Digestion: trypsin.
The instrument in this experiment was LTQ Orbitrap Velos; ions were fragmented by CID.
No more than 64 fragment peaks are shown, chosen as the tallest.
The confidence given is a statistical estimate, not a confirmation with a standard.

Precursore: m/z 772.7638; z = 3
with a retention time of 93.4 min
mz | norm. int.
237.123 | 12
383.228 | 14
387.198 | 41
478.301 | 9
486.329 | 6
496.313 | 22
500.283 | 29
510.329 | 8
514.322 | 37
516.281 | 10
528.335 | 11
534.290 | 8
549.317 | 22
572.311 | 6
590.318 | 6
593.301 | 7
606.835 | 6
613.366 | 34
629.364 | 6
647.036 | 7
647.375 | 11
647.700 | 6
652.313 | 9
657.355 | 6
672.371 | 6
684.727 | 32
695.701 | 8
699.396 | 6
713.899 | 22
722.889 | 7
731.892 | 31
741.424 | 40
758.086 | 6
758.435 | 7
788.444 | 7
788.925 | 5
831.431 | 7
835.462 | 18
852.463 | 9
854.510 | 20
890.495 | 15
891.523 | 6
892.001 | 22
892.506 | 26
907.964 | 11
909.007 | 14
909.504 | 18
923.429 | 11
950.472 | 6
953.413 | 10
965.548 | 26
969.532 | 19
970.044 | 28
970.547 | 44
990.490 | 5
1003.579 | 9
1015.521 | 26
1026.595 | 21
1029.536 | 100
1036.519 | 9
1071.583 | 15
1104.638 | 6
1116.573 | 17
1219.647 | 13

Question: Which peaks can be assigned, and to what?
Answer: a2 = 237.12 | y3 = 387.20 | y4 = 500.28 | b5-H2O = 516.28 | b5 = 534.29 | y9^2 = 549.32 | y10^2 = 606.84 | y5 = 613.37 | b6-H2O = 629.36 | y17^3 = 647.04 | b6 = 647.38 | y11^2 = 657.36 | y18^3 = 684.73 | y12^2 = 713.90 | b13-H2O^2 = 722.89 | b13^2 = 731.89 | y6 = 741.42 | b7-NH3 = 758.44 | b14^2 = 788.44 | y14^2 = 835.46 | b15^2 = 852.46 | y7 = 854.51 | b8 = 890.50 | y15^2 = 892.00 | y15^2 13C = 892.51 | b16^2 = 909.01 | b16^2 13C = 909.50 | b17^2 = 965.55 | y8 = 969.53 | y17^2 = 970.04 | y17^2 13C = 970.55 | b9 = 1003.58 | y18^2 = 1026.60 | b19^2 = 1071.58 | b10 = 1104.64 | b11 = 1219.65

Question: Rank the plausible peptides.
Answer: TYLGVLKDITDKN[Deamidated]IQLIPDR
Confidence: secure, 99%